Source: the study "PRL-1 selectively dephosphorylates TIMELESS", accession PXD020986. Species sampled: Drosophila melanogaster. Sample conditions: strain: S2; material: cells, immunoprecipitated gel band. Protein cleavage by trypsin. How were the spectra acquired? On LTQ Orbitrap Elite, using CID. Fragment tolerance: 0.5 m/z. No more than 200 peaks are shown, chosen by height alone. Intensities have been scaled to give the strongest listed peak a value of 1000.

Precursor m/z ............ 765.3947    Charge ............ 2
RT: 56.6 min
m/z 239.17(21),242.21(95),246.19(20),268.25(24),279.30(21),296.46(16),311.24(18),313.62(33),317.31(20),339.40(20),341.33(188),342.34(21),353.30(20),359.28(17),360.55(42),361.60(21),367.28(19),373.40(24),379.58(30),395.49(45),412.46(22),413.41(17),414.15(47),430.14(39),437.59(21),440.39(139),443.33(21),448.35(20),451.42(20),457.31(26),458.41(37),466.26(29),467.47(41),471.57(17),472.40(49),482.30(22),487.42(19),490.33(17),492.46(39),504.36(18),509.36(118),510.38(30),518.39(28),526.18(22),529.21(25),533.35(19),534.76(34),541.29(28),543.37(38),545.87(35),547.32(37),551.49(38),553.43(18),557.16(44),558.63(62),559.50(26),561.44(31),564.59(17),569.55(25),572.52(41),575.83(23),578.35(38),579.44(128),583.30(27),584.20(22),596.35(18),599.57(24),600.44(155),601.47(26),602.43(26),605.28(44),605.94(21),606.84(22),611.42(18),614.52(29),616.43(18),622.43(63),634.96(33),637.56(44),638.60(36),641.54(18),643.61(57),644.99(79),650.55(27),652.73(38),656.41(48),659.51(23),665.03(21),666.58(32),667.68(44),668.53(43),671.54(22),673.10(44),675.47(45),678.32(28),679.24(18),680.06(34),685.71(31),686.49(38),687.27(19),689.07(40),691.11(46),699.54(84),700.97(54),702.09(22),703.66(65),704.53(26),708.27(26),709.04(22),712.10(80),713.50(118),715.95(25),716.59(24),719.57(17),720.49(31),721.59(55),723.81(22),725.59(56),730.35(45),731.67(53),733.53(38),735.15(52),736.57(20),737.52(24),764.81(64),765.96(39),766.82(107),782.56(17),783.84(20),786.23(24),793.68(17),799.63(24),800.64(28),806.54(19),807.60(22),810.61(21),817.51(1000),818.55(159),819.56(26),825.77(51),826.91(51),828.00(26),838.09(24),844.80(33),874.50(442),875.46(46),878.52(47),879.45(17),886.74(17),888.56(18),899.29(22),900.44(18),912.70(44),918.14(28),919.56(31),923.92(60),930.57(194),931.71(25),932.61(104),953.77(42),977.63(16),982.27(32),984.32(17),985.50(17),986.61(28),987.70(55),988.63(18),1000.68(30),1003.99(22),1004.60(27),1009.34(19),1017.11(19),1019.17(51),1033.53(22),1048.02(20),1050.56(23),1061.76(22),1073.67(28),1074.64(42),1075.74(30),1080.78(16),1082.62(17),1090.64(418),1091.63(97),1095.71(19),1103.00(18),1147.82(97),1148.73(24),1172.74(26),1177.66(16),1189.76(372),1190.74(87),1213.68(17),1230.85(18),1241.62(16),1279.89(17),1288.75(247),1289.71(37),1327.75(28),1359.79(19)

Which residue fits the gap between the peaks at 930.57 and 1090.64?
Gap 160.07: cysteine (C) with carbamidomethylation, residue mass 160.03.

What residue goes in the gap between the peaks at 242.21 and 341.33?
It works out to 99.12, which fits valine (V) (residue mass 99.07).

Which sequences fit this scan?
[Carbamidomethyl]-IAVVC[Carbamidomethyl]IPSEDELK 0.85; else something else 0.15

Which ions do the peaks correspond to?
242.21: b2+, 341.33: b3+, 440.39: b4+, 600.44: b5+, 601.47: b5+ isotope, 713.50: b6+, 720.49: y6+, 810.61: b7+, 817.51: y7+, 818.55: y7+ isotope, 930.57: y8+, 931.71: y8+ isotope, 1090.64: y9+, 1091.63: y9+ isotope, 1189.76: y10+, 1190.74: y10+ isotope, 1288.75: y11+, 1289.71: y11+ isotope

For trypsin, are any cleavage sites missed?
None were missed.

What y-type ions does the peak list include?
y6, y7, y8, y9, y10 and y11.

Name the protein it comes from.
Uncharacterized protein, isoform C (Dmel\CG30122, E1JGL8), residues 813 to 825; number of other genes with the same peptide: 4.